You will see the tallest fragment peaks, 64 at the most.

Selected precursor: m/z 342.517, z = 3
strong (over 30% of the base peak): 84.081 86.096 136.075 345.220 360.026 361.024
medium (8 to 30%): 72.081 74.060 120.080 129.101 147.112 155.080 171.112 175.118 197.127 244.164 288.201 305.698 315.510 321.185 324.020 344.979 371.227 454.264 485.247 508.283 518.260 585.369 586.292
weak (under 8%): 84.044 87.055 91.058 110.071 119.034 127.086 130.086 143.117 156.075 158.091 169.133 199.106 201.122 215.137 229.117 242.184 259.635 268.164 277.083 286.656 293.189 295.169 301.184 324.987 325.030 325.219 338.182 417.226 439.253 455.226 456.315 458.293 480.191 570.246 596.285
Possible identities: {"KLEM[+15.9949]YGIR": "99%"}
Chemical formula: C45H76N12O13S | Cleavages seen: 6 of 7 | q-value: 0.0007 | From protein: FERM, ARHGEF and pleckstrin domain-containing protein 2 (FARP2, O94887) | Neutral mass: 1024.529 Da
Explained peaks: 175.118 y1 +R, 288.201 y2 +I, 345.220 y3 +G, 508.283 y4 +Y, 242.184 b2 +KL, 371.227 b3 +E, 518.260 b4 +M[+15.9949], 259.635 b4(2+), 158.091 y1-17, 454.264 b4-64, 321.185 precursor-64(3+), 84.044 imm E-18, 84.081 imm K-17, 86.096 imm L/I, 136.075 imm Y

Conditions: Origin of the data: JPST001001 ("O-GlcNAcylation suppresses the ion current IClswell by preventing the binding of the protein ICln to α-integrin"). The biological material was derived from Homo sapiens. The study asks how O-GlcNAcylation of the protein ICln controls the swelling-activated chloride current IClswell and regulatory volume decrease in a human renal cell line. ICln was immunoprecipitated and the gel band analysed by mass spectrometry to find O-GlcNAcylated residues. The deposit holds a single immunoprecipitate band and its identification result. Proteolysis: trypsin. The instrument used was Q Exactive.